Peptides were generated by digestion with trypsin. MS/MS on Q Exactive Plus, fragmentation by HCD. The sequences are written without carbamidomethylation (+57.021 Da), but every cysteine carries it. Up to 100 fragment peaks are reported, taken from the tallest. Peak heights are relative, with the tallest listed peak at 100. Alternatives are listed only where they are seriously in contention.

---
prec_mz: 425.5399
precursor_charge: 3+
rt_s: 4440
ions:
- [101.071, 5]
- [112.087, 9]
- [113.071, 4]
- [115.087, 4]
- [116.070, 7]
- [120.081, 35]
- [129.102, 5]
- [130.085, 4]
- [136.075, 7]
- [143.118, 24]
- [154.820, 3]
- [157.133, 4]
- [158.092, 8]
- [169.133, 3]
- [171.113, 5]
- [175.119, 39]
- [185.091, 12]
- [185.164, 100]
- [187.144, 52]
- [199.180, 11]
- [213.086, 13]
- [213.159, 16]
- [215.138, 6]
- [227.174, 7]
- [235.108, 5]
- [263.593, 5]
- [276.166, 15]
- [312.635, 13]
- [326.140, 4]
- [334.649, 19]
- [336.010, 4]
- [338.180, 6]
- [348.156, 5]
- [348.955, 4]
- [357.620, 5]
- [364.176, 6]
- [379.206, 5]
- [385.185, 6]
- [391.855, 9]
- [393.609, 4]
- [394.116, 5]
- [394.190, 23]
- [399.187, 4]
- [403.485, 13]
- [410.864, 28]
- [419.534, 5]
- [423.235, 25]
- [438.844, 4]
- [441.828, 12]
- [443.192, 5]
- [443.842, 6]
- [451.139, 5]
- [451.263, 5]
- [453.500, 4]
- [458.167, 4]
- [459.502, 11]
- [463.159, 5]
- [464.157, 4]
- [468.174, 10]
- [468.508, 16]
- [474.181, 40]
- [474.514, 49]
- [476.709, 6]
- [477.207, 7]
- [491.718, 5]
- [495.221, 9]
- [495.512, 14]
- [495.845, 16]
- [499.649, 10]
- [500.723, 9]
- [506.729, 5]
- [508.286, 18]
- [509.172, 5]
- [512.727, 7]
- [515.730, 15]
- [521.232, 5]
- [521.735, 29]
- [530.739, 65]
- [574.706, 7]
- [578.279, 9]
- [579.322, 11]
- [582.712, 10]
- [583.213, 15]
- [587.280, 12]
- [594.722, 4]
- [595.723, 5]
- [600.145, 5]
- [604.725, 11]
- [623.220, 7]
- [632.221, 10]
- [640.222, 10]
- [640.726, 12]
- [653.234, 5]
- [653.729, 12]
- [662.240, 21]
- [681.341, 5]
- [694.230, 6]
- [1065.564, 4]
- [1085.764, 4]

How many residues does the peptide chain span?
Its length is 10 residues.

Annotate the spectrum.
175.119: y1
338.180: y2
451.263: y3
364.176: y5^2
530.739: y8^2
215.138: b2
158.092: y1-NH3
521.735: y8-H2O^2
187.144: a2
419.534: p-H2O^3
112.087: imm(R-NH3)
120.081: imm(F)
136.075: imm(Y)

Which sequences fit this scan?
1. LTDAFM(ox)ELYR (confidence 90%)

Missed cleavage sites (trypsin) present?
No missed sites.